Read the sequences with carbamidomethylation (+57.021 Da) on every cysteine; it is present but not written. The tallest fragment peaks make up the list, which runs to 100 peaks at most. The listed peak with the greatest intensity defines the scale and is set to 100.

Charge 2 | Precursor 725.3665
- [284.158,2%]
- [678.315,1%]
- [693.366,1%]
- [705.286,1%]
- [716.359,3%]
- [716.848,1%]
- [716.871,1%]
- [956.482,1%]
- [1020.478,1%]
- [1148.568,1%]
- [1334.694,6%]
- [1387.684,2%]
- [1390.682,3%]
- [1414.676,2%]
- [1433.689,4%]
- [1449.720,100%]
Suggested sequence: DRTEGYVFGLHR (60%)
Measured neutral mass: 1448.718 Da
Peak assignments: 705.29 (b6-NH3); 716.36 (precursor-H2O(2+)); 716.85 (precursor-NH3(2+)); 1334.69 (y11); 1449.72 (precursor)

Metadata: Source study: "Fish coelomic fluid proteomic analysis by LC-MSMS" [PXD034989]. The digesting enzyme was trypsin. The instrument used was timsTOF Pro.